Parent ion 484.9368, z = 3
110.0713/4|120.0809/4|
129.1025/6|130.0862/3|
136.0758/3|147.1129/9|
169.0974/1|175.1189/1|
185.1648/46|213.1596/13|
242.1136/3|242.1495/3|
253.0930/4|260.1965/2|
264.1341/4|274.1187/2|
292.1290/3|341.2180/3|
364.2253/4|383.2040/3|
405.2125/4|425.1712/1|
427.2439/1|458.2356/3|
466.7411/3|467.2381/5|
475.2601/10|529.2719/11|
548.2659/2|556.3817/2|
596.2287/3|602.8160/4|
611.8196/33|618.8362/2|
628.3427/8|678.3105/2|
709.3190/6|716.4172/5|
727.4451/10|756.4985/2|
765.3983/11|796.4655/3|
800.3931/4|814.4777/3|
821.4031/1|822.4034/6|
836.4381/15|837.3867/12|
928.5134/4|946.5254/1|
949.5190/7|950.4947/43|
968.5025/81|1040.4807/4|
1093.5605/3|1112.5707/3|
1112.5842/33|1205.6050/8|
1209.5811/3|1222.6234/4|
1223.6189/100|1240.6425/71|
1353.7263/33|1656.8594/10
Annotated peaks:
y1: 147.1129
y4: 458.2356
y5: 529.2719
y6: 628.3427
y7: 765.3983
y7++: 383.2040
y8: 836.4381
y9: 949.5190
y9++: 475.2601
y10: 1112.5842
y11: 1240.6425
y12: 1353.7263
b2: 213.1596
b3: 341.2180
y1-H2O: 129.1025
y1-NH3: 130.0862
y11-H2O: 1222.6234
y11-NH3: 1223.6189
y11-H2O++: 611.8196
a2: 185.1648
int(IQ): 242.1495
int(QY-CO): 264.1341
int(QY): 292.1290
int(IQY): 405.2125
imm H: 110.0713
imm Y: 136.0758
ID: VIQYLAHVASSHK
Match probability: 99%
Could also be: n/a
Monoisotopic mass: 1451.7885 Da
Error: +0.1 ppm
Measured neutral mass: 1451.789 Da
Stretches of unproven order: S10-H12

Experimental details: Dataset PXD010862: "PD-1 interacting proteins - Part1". Sample origin: Mus musculus. The sample: material: CD4+ effector T cells; extract: Strep-Tactin affinity purification of PD-1 complexes. The digestion used trypsin. Acquisition instrument: Orbitrap Fusion Lumos. Where isotope peaks gave a fragment's charge, it was converted to its singly charged m/z.